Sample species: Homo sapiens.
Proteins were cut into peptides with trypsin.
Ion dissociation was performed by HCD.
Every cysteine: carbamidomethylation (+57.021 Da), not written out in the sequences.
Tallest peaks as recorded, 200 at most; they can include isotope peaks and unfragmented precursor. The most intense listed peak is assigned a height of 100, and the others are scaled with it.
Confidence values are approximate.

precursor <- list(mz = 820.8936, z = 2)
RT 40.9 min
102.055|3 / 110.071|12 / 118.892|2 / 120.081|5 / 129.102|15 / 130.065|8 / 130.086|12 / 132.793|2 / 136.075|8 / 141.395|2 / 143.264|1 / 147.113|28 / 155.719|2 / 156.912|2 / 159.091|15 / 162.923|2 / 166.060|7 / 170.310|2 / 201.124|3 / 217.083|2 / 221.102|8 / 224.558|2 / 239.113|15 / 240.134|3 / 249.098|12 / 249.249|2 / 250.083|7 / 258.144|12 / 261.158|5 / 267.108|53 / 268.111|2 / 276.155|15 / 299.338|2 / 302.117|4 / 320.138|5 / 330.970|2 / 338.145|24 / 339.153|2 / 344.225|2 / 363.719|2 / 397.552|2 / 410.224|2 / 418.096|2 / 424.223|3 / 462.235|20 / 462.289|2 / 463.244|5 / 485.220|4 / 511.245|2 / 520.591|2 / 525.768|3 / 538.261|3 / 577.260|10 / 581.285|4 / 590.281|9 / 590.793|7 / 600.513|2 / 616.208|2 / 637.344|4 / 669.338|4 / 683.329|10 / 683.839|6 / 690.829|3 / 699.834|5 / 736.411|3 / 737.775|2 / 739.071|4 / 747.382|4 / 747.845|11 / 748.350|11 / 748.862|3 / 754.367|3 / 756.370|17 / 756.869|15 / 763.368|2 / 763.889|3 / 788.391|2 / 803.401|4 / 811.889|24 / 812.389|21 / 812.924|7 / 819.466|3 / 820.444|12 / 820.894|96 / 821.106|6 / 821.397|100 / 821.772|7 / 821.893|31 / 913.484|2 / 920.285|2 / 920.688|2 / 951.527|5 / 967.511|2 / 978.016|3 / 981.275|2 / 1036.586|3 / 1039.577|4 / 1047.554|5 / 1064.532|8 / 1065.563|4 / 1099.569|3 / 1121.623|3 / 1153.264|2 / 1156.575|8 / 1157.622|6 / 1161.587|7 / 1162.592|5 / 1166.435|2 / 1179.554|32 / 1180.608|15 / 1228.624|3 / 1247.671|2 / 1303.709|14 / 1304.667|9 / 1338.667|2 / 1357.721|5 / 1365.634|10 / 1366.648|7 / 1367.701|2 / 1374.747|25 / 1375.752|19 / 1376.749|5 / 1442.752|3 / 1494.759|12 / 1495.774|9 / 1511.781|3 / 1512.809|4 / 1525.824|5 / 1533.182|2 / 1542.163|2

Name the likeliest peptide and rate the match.
EHAFFRYIDWEK (0.99)

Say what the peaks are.
- 147.113: y1
- 276.155: y2
- 462.235: y3
- 577.260: y4
- 1156.575: y8
- 756.370: y11++
- 267.108: b2
- 338.145: b3
- 485.220: b4
- 788.391: b6
- 1064.532: b8
- 1179.554: b9
- 590.281: b9++
- 1365.634: b10
- 683.329: b10++
- 747.845: b11++
- 129.102: y1-H2O
- 130.086: y1-NH3
- 258.144: y2-H2O
- 249.098: b2-H2O
- 320.138: b3-H2O
- 102.055: a1
- 239.113: a2
- 811.889: prec-H2O++
- 820.894: prec++
- 110.071: imm H
- 120.081: imm F
- 136.075: imm Y
- 159.091: imm W
- 268.111: b2 iso1
- 748.350: b11++ iso1
- 756.869: y11++ iso1
- 812.389: prec-H2O++ iso1
- 821.397: prec++ iso1
- 821.893: prec++ iso2
- 1366.648: b10 iso1

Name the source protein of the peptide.
Protein kinase C beta type (PRKCB, P05771), residues 596 to 607.

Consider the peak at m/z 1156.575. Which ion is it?
Peak at m/z 1156.575, assigned y8: the last 8 residues (FRYIDWEK), charge 1+.